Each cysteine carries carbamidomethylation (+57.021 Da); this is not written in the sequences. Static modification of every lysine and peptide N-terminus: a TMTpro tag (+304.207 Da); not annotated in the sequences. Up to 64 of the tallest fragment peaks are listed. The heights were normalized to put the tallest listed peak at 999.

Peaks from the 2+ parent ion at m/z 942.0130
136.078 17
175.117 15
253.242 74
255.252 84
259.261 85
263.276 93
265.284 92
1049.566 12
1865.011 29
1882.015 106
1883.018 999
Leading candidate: ELLNLTQQDYVSR (prob. 60%)
Precursor neutral mass: 1882.011 Da
Peak identities:
136.078  imm. Y
175.117  y1+
1883.018  prec+

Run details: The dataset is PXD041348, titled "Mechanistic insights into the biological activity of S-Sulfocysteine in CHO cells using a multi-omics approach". Species: Cricetulus griseus. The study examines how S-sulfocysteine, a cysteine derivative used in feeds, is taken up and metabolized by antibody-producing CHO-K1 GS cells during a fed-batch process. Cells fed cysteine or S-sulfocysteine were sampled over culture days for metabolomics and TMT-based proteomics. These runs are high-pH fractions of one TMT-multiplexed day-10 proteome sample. Sample conditions: run type: fraction series; strain: CHO-K1 GS; material: cells; extract: tryptic peptides, high pH reversed-phase fraction; fraction: fraction 2. Proteins were digested with trypsin. Spectra were acquired on timsTOF Pro.